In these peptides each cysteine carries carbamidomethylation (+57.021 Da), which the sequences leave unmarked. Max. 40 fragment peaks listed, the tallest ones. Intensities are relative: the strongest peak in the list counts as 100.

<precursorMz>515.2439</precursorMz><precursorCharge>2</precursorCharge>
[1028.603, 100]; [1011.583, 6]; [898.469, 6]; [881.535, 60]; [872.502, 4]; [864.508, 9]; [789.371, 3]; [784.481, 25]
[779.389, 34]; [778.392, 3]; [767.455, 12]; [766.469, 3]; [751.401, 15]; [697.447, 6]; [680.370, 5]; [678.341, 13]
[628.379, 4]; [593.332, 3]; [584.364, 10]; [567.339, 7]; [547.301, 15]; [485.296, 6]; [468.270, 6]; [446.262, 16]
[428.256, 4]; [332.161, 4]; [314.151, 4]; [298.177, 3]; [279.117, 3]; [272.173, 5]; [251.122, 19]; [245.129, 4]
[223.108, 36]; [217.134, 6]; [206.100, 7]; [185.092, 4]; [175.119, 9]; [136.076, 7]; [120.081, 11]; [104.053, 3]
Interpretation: SYTMSWVR
Confidence in the match: almost certain, 99%
Modifications: none
Elemental formula: C46H68N12O13S
Calculated monoisotopic mass: 1028.4750 Da
Precursor mass error: -1.7 ppm
Intensity explained: 24%
Bond coverage: 4 of 7
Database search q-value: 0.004
Measured neutral mass: 1028.473 Da
Termini: one end was not made by the enzyme
Peaks accounted for: 104.053 immonium M, 136.076 immonium Y, 175.119 y1, 223.108 a2, 547.301 y4, 678.341 y5, 779.389 y6

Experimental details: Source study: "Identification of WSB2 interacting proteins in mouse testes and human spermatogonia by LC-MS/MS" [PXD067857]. Organisms in this study: Homo sapiens and Mus musculus. Sample details: material: testis lysate; treatment: anti-WSB2 pull-down. Digestion enzyme: trypsin. Instrument | Orbitrap Fusion Lumos. Charge deconvolution was applied to those fragments whose charge was readable.